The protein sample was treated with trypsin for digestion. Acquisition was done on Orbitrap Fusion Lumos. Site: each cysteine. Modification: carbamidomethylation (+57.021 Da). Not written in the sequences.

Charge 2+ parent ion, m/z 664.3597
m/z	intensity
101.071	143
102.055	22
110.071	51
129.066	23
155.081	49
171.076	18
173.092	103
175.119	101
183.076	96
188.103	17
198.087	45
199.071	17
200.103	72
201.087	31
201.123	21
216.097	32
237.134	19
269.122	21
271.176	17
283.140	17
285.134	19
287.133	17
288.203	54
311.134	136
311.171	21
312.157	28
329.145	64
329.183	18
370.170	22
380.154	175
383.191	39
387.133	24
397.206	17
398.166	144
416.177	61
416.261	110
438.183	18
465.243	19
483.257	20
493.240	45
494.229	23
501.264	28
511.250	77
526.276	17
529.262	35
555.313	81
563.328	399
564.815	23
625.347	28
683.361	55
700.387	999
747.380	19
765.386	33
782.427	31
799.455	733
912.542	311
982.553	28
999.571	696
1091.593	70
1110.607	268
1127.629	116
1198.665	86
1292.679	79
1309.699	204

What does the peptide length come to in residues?
Its length is 11 residues.

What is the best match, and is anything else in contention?
EAQSLVHFQLR
Confidence: confident

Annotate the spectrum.
101.07 -> Imm-Q, 102.06 -> a1, 110.07 -> Imm-H, 173.09 -> a2, 175.12 -> y1, 183.08 -> b2-H2O, 188.10 -> internal QS-CO, 198.09 -> internal QS-H2O, 200.10 -> internal AQ, 201.09 -> b2, 201.12 -> internal SL, 216.10 -> internal QS, 237.13 -> internal VH, 269.12 -> internal AQS-H2O, 271.18 -> y2-NH3, 285.13 -> internal HF, 287.13 -> internal AQS, 288.20 -> y2, 311.13 -> b3-H2O, 311.17 -> internal QSL-H2O, 329.15 -> b3, 329.18 -> internal QSL, 398.17 -> b4-H2O, 416.18 -> b4, 416.26 -> y3, 501.26 -> a5, 511.25 -> b5-H2O, 526.28 -> internal HFQL, 529.26 -> b5, 555.31 -> y9-H2O++, 563.33 -> y4, 683.36 -> y5-NH3, 700.39 -> y5, 747.38 -> b7-H2O, 765.39 -> b7, 782.43 -> y6-NH3, 799.46 -> y6, 912.54 -> y7, 982.55 -> y8-NH3, 999.57 -> y8, 1110.61 -> y9-NH3, 1127.63 -> y9, 1198.67 -> y10

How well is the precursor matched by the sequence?
The m/z calculates to 664.3595, so the error is +0.3 ppm.

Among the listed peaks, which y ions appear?
y1, y2, y3, y4, y5, y6, y7, y8, y9 and y10.